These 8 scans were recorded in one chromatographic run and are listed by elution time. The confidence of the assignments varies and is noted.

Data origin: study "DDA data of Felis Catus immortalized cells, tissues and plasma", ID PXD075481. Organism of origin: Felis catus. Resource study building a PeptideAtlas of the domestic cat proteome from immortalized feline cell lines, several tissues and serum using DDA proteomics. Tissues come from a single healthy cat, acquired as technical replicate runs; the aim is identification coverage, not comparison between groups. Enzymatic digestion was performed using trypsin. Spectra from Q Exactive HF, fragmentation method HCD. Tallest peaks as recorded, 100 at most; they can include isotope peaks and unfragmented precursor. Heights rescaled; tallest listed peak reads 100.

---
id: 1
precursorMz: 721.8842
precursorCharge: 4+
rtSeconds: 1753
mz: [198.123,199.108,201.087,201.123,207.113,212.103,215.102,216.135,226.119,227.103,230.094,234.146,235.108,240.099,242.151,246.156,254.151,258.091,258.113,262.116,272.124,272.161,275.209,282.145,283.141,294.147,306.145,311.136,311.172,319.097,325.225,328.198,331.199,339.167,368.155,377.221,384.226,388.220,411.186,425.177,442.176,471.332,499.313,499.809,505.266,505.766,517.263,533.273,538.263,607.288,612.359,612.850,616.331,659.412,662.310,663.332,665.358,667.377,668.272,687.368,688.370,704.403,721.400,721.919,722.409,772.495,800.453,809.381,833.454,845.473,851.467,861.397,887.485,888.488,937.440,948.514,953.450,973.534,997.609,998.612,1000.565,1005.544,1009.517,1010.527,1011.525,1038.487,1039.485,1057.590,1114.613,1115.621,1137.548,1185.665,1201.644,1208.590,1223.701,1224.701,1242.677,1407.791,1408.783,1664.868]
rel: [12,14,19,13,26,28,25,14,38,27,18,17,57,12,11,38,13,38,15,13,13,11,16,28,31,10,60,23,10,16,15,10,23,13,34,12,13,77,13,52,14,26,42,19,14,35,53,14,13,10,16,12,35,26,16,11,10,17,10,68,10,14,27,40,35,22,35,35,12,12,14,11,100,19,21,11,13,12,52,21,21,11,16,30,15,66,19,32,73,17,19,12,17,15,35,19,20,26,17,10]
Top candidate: DVGPPSPASKPSVPC[Carbamidomethyl]PSPEPQISTPVKK picked at isotope +1 [strong]
Formula: C127H207N33O41S | Order not shown by the fragments: D1-V2, P4-P11, S12-V13, P14-C15, P16-S17, P18-E19, P20-Q21, S23-T24, P25-V26
Explained peaks: b2 (215.10), b3 (272.12), y2 (275.21), y4 (471.33), y9++ (499.31), b11++ (517.26), y11++ (612.36), y6 (659.41), y13++ (704.40), y7 (772.50), y9 (997.61), y9 isotope (998.61), b13-H2O (1201.64), y11 (1223.70), y11 isotope (1224.70), y13 (1407.79), y13 isotope (1408.78), y15 (1664.87)

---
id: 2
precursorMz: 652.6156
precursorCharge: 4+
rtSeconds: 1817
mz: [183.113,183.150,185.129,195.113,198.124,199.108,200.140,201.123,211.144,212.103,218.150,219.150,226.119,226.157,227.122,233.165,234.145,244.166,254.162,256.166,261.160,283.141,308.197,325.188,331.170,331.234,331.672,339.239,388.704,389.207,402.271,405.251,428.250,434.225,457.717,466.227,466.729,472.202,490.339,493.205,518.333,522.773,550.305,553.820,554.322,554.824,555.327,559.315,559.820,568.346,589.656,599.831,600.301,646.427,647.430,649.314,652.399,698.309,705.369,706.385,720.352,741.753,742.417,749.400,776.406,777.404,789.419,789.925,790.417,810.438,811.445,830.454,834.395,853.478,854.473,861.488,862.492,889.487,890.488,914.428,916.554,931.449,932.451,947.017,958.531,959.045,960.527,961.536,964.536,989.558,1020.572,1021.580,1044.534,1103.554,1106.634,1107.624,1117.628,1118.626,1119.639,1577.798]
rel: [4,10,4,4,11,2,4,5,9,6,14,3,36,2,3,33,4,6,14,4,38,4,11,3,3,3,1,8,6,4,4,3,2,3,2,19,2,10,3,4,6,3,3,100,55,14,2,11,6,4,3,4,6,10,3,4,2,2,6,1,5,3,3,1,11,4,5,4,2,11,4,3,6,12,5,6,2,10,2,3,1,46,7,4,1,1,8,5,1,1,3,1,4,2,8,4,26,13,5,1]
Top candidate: ASPQPPLPIKPSTADPRPPAGEALAK picked at isotope +1 [strong]
Formula: C117H192N32O35 | Order not shown by the fragments: A1-Q4, P5-L7, P8-K10, P11-D15, P16-R17, P18-E22, A25-K26
Explained peaks: y2-H2O (200.14), y2-NH3 (201.12), y2 (218.15), int. PAG (226.12), int. PAG isotope (227.12), int. ALA (256.17), int. PPL (308.20), y3 (331.23), int. PIK (339.24), y4 (402.27), int. PPLP (405.25), int. PSTAD (472.20), int. PPLPI (518.33), y11++ (553.82), y11++ isotope (554.32), y11++ 2nd isotope (554.82), y11++ 3rd isotope (555.33), int. PPLPIK (646.43), int. PPLPIK isotope (647.43), y22+++ (741.75), y16++ (789.42), y16++ isotope (789.93), y9 (853.48), y19++ (958.53), y11 (1106.63)

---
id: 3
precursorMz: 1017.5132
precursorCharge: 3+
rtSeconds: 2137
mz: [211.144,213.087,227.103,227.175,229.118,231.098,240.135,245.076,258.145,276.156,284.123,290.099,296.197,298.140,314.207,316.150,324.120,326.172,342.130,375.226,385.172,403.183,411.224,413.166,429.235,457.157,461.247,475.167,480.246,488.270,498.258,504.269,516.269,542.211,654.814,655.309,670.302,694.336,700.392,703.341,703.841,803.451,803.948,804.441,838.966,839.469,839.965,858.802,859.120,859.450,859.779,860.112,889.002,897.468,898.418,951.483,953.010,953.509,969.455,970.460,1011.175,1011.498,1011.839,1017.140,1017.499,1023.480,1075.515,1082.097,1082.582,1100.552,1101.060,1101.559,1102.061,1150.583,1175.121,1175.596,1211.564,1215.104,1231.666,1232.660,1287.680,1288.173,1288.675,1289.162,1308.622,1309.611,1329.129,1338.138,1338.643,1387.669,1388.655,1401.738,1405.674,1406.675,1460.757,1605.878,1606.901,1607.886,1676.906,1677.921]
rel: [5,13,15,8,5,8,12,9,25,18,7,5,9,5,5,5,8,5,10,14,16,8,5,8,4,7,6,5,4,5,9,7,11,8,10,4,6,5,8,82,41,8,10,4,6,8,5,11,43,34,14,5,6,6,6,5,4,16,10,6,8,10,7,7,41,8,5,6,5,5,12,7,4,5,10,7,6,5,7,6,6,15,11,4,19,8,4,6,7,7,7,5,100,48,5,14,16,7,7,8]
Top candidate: ETEDPEGEEKEVAPLEAERPLPVEVEK picked at isotope +2 [strong]
Formula: C131H210N32O51 | Order not shown by the fragments: E1-T2, E3-D4, P5-K10, E11-V12, P14-L21, P22-V23, E26-K27
Explained peaks: b2-H2O (213.09), b2 (231.10), y2-H2O (258.15), y2 (276.16), int. PEG (284.12), int. PVE (326.17), b3-H2O (342.13), y3 (375.23), int. APLE (411.22), int. PEGE (413.17), b4-H2O (457.16), b4 (475.17), y4 (504.27), int. PEGEE (542.21), int. PEGEEK (670.30), y6 (700.39), y14++ (803.45), y14++ isotope (803.95), y15++ (838.97), y15++ isotope (839.47), y15++ 2nd isotope (839.97), y17++ (953.01), y17++ isotope (953.51), precursor-NH3+++ (1011.18), y23++ (1287.68), y23++ isotope (1288.17), y23++ 2nd isotope (1288.68), b24-NH3++ (1329.13), y14 (1605.88), y15 (1676.91), y15 isotope (1677.92)

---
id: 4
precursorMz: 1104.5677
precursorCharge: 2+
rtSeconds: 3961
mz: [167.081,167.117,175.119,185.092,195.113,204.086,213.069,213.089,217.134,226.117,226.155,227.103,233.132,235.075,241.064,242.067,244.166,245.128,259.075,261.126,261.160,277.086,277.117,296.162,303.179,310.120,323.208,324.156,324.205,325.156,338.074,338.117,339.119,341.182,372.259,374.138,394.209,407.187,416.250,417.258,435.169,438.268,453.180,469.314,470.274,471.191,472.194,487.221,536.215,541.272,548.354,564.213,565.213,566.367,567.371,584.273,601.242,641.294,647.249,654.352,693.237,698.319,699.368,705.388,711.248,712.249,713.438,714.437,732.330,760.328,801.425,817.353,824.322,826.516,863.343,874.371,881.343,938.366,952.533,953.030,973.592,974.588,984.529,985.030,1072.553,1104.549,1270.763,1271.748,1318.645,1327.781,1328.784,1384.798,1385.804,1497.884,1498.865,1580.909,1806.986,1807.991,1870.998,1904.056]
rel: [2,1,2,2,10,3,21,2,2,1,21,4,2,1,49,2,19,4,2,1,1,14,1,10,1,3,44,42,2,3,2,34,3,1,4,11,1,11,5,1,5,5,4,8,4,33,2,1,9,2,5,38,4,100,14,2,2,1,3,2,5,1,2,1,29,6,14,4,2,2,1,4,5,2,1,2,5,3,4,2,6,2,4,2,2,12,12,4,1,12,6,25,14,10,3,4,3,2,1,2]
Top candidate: C[Pyro-carbamidomethyl]PPPEM[Oxidation]LGGPSIFIFPPKPK [moderate]
Explained peaks: int. PS-H2O (167.08), int. PP-CO (167.12), int. PS (185.09), int. PP (195.11), a2 (213.07), int. FP-CO (217.13), y2-H2O (226.16), int. PE (227.10), int. M[Oxidation]L-CO (233.13), b2 (241.06), b2 isotope (242.07), y2 (244.17), int. FP (245.13), int. EM[Oxidation]-H2O (259.08), int. M[Oxidation]L (261.13), int. IF (261.16), int. EM[Oxidation] (277.09), a3 (310.12), int. PPK (323.21), int. PPE (324.16), int. PPE isotope (325.16), b3 (338.12), b3 isotope (339.12), y3 (372.26), int. PEM[Oxidation] (374.14), b4 (435.17), y4 (469.31), int. FPPK (470.27), int. PPEM[Oxidation] (471.19), int. PPEM[Oxidation] isotope (472.19), int. PEM[Oxidation]L (487.22), a5 (536.22), b5 (564.21), b5 isotope (565.21), y5 (566.37), y5 isotope (567.37), int. PPEM[Oxidation]L (584.27), int. PPEM[Oxidation]LG (641.29), b6-CH4SO (647.25), b6-H2O (693.24), b6 (711.25), b6 isotope (712.25), y6 (713.44), y6 isotope (714.44), b7-CH4SO (760.33), b8-CH4SO (817.35), b7 (824.32), y7 (826.52), b8-H2O (863.34), b9-CH4SO (874.37), b8 (881.34), b9 (938.37), y18-CH4SO++ (952.53), y18-CH4SO++ isotope (953.03), y8 (973.59), y8 isotope (974.59), y18++ (984.53), y18++ isotope (985.03), y11 (1270.76), y12 (1327.78), y12 isotope (1328.78), y13 (1384.80), y13 isotope (1385.80), y14 (1497.88), y17 (1871.00), y18-CH4SO (1904.06)

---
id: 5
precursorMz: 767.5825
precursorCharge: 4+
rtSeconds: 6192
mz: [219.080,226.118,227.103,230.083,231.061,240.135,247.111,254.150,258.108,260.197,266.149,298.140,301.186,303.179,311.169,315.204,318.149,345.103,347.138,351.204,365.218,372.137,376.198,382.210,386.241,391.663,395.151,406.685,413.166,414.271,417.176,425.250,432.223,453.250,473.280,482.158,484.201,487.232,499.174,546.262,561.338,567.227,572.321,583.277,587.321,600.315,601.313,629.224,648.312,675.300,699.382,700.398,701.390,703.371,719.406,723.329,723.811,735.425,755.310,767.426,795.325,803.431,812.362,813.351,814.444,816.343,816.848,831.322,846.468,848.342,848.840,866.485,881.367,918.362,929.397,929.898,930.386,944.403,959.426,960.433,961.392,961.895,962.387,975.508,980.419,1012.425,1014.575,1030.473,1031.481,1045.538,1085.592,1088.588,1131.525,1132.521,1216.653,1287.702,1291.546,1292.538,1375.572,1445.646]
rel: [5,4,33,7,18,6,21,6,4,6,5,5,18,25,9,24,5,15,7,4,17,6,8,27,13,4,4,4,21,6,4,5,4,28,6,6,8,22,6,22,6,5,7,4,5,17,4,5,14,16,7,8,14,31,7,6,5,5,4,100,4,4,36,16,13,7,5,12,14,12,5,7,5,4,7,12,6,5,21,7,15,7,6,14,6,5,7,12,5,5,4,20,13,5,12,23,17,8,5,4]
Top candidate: DDNPGFGQLVTPEADAM[Oxidation]C[Carbamidomethyl]TAFHENEQR picked at isotope +2 [very strong]
Formula: C127H189N37O48S2 | Order not shown by the fragments: P4-G5, F6-Q8, V10-T11, P12-E13, A14-D15, A16-M17, Q26-R27
Explained peaks: b2 (231.06), int. ADA (258.11), int. PEA (298.14), y2 (303.18), b3 (345.10), y6++ (406.69), int. PEAD (413.17), y3 (432.22), b5-NH3 (482.16), int. PEADA (484.20), int. PGFGQ (487.23), b5 (499.17), y4 (546.26), int. PGFGQL (600.32), int. PGFGQL isotope (601.31), b6-NH3 (629.22), y5 (675.30), y12++ (755.31), y6-NH3 (795.33), y6 (812.36), y14-CH4SO++ (816.34), y14-CH4SO++ isotope (816.85), b8 (831.32), y14++ (848.34), y14++ isotope (848.84), y16-CH4SO++ (929.40), y16-CH4SO++ isotope (929.90), b9 (944.40), y7 (959.43), y7 isotope (960.43), y16++ (961.39), y16++ isotope (961.90), y8 (1030.47), y8 isotope (1031.48), y9 (1131.53), y9 isotope (1132.52), y10 (1291.55), y10 isotope (1292.54)

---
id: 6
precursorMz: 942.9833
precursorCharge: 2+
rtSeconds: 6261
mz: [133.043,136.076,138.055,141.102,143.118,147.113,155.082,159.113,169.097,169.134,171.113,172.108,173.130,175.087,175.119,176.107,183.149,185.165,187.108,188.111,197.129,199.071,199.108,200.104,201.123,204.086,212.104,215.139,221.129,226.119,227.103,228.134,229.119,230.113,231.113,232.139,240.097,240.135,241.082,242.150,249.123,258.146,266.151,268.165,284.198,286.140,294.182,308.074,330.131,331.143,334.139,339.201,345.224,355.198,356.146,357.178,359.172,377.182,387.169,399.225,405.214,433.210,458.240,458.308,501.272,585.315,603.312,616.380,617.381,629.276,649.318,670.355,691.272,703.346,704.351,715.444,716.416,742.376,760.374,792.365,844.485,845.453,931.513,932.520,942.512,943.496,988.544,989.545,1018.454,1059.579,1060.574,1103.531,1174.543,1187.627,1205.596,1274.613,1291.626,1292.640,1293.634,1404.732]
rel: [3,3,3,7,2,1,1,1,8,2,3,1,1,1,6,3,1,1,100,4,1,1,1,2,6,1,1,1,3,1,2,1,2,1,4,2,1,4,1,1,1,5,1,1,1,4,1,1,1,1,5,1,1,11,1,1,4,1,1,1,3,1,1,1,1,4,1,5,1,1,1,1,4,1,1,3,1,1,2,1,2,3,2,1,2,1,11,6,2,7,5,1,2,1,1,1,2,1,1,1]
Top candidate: FADVLGLEEEALGSVPAPA [strong]
Formula: C85H133N19O29 | Order not shown by the fragments: F1-D3, L5-G6, L7-E8, A11-V15, P18-A19
Explained peaks: int. LG-CO (143.12), y2-H2O (169.10), int. VP-CO (169.13), int. LG (171.11), y2 (187.11), y2 isotope (188.11), int. VP (197.13), y3-H2O (240.14), int. ALG (242.15), y3 (258.15), int. PAP (266.15), int. VPA (268.17), int. LGL (284.20), int. ADV (286.14), int. EEA (330.13), b3 (334.14), y4 (355.20), int. ADVL (399.23), a4 (405.21), b4 (433.21), b6 (603.31), b8 (845.45), b10 (1103.53)

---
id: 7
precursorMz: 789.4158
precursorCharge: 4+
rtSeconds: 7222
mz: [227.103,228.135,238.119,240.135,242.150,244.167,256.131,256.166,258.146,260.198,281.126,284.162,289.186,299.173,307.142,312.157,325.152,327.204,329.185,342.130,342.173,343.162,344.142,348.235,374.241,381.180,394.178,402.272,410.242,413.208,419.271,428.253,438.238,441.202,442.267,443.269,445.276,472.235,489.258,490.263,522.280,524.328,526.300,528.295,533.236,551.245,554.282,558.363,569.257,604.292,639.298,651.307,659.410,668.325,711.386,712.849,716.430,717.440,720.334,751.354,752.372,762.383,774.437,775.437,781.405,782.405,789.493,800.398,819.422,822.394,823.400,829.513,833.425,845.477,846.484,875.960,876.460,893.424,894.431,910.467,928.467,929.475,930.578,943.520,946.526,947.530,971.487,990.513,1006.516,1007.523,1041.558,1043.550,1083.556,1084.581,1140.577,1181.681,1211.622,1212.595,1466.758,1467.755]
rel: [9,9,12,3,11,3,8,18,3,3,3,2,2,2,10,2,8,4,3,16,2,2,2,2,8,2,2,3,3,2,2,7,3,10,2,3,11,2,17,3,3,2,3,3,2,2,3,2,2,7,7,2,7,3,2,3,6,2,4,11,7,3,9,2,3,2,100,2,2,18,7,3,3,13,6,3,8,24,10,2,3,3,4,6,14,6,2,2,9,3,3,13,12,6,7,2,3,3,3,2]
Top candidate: KKEPVGDESIPEDVLNLDDLTADTLANLK picked at isotope +2 [strong]
Formula: C136H226N34O51 | Order not shown by the fragments: K1-P4, V5-D13, L15-N16, L17-L20, L28-K29
Explained peaks: b4++ (242.15), y2 (260.20), int. LAN (299.17), int. VLN (327.20), int. PED (342.13), int. NLD (343.16), y3 (374.24), y4-NH3 (428.25), int. PEDV (441.20), y4 (445.28), int. PEDVL (554.28), y5 (558.36), y6 (659.41), int. PEDVLN (668.33), b13++ (712.85), b14++ (762.38), y7 (774.44), y7 isotope (775.44), y8 (845.48), y8 isotope (846.48), b16++ (875.96), b16++ isotope (876.46), y9 (946.53), y9 isotope (947.53)

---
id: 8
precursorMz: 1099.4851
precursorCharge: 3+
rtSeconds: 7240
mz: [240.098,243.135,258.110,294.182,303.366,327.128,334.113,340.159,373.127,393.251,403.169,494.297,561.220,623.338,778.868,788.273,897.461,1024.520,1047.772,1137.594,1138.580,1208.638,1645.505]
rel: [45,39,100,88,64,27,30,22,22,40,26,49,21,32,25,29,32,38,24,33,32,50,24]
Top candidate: EQSQM[Oxidation]DAYTSDEQESLEVAIQC[Carbamidomethyl]LETVFK picked at isotope +2 [weak]; EQSQ[Deamidated]M[Oxidation]DAYTSDEQESLEVAIQC[Carbamidomethyl]LETVFK picked at isotope +1 [very weak]; EQSQM[Oxidation]DAYTSDEQ[Deamidated]ESLEVAIQC[Carbamidomethyl]LETVFK picked at isotope +1 [very weak]
Deamidation and a 13C precursor both add about 1 Da.
Explained peaks for the first candidate: b2-H2O (240.10), int. LE (243.14), b2 (258.11), y2 (294.18), b3-H2O (327.13), y3 (393.25), int. C[Carbamidomethyl]LE (403.17), y4 (494.30), y5 (623.34), y8 (1024.52), y9 (1137.59), y10 (1208.64)